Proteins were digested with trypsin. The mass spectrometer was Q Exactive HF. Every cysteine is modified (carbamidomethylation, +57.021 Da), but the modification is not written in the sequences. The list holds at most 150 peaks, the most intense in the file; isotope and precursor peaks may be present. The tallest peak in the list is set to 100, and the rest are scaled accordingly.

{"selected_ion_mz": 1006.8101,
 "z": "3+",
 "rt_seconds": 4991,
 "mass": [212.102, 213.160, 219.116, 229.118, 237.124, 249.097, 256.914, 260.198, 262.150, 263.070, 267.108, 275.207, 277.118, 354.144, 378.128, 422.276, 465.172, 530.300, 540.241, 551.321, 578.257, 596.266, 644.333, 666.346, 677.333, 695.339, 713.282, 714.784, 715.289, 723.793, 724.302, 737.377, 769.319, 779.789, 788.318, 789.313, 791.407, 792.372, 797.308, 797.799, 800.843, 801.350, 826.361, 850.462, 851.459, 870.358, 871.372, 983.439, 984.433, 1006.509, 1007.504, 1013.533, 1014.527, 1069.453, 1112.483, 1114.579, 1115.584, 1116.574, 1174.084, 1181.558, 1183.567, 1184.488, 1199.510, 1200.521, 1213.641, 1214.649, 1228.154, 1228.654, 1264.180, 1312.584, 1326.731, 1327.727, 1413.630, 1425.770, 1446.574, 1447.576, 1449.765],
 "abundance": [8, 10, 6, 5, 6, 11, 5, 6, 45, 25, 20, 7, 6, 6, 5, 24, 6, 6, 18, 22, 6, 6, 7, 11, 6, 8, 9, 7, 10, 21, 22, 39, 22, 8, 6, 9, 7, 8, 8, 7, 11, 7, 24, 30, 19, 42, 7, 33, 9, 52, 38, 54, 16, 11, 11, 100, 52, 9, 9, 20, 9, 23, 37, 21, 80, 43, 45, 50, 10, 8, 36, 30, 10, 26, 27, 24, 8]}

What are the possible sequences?
STNGDTHLGGEDFDM[+15.9949]LLVSYLADEFKK (prob. 0.95)

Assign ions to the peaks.
275.207 -> y2; 378.128 -> internal DFD; 422.276 -> y3; 551.321 -> y4; 666.346 -> y5; 713.282 -> b7; 714.784 -> b14-H2O++; 715.289 -> b14-NH3++; 723.793 -> b14++; 737.377 -> y6; 788.318 -> b15-H2O++; 797.308 -> b15++; 826.361 -> b8; 850.462 -> y7; 851.459 -> y7 13C; 1013.533 -> y8; 1014.527 -> y8 13C; 1069.453 -> b11; 1184.488 -> b12; 1425.770 -> y12; 1446.574 -> b14; 1447.576 -> b14 13C

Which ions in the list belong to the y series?
y2, y3, y4, y5, y6, y7, y8 and y12.

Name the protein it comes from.
Chaperone protein DnaK (dnaK, A0A1I7NT71, Hyphomicrobium facile), residues 216 to 242.